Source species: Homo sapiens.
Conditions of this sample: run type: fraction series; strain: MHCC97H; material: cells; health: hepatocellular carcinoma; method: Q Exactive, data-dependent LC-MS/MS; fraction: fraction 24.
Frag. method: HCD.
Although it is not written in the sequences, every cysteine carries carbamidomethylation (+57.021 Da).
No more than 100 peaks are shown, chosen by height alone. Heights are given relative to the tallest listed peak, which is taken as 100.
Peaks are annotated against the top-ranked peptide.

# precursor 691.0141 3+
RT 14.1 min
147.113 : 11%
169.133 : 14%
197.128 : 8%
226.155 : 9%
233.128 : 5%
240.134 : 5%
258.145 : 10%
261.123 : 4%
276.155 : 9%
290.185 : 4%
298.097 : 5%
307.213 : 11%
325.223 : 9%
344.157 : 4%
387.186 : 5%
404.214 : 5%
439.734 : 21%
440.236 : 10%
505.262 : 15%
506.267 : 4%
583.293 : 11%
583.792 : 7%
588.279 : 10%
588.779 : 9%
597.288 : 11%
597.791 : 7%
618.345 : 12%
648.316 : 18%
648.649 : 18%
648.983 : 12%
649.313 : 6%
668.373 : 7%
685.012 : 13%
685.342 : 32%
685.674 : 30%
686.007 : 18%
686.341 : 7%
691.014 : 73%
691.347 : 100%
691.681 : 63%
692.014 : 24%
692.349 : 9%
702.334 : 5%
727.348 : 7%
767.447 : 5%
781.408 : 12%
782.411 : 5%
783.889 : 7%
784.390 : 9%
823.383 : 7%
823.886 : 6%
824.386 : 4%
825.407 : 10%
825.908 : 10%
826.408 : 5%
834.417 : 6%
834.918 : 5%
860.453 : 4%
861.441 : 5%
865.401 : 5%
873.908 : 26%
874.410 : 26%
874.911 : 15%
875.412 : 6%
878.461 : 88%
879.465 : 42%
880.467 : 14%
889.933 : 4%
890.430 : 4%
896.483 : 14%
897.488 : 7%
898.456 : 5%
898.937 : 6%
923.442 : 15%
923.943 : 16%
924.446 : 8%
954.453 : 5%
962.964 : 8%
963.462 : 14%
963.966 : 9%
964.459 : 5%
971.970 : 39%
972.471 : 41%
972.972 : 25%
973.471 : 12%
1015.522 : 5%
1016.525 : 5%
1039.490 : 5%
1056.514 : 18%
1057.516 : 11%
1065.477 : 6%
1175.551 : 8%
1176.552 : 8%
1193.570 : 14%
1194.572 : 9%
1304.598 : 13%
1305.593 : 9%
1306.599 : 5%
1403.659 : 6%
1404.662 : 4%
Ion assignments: 147.113: y1+, 276.155: y2+, 404.214: y3+, 505.262: y4+, 618.345: y5+, 781.408: y6+, 878.461: y7+, 439.734: y7++, 1015.522: y8+, 1175.551: y9+, 588.279: y9++, 1304.598: y10+, 1403.659: y11+, 702.334: y11++, 823.383: y13++, 873.908: y14++, 923.442: y15++, 971.970: y16++, 648.316: y16+++, 226.155: b2+, 325.223: b3+, 668.373: b6+, 767.447: b7+, 896.483: b8+, 1056.514: b9+, 1193.570: b10+, 597.288: b10++, 727.348: b12++, 783.889: b13++, 834.417: b14++, 962.964: b16++, 258.145: y2-H2O+, 387.186: y3-NH3+, 860.453: y7-H2O+, 861.441: y7-NH3+, 865.401: y14-NH3++, 963.462: y16-NH3++, 307.213: b3-H2O+, 1039.490: b9-NH3+, 1176.552: b10-NH3+, 825.407: b14-H2O++, 889.933: b15-NH3++, 954.453: b16-NH3++, 685.012: prec-H2O+++, 685.342: prec-NH3+++, 691.014: prec+++, 169.133: PV-CO internal, 197.128: PV internal, 233.128: PY-CO internal, 261.123: PY internal, 298.097: CH internal, 344.157: TNQ internal, 440.236: y7++ iso1, 506.267: y4+ iso1, 588.779: y9++ iso1, 597.791: b10++ iso1, 648.649: y16+++ iso1, 648.983: y16+++ iso2, 649.313: y16+++ iso3, 685.674: prec-NH3+++ iso1, 686.007: prec-NH3+++ iso2, 686.341: prec-NH3+++ iso3, 691.347: prec+++ iso1, 691.681: prec+++ iso2, 692.014: prec+++ iso3, 782.411: y6+ iso1, 784.390: b13++ iso1, 823.886: y13++ iso1, 824.386: y13++ iso2, 825.908: b14-H2O++ iso1, 826.408: b14-H2O++ iso2, 834.918: b14++ iso1, 874.410: y14++ iso1, 874.911: y14++ iso2, 875.412: y14++ iso3, 879.465: y7+ iso1, 880.467: y7+ iso2, 890.430: b15-NH3++ iso1, 897.488: b8+ iso1, 923.943: y15++ iso1, 924.446: y15++ iso2, 963.966: y16-NH3++ iso1, 972.471: y16++ iso1, 972.972: y16++ iso2, 973.471: y16++ iso3, 1016.525: y8+ iso1, 1057.516: b9+ iso1, 1194.572: b10+ iso1, 1305.593: y10+ iso1, 1306.599: y10+ iso2, 1404.662: y11+ iso1
Top candidate: KPVTNQVECHPYLTQEK
Certainty: 99%
Could also be: n/a
PTMs: only the fixed ones; Calculated mass: 2070.0204 Da; Mass error: +0.0 ppm; Matched intensity: 96%; Cleavages seen: 15 of 16; Neutral mass: 2070.020 Da; Order not shown by the fragments: N5-Q6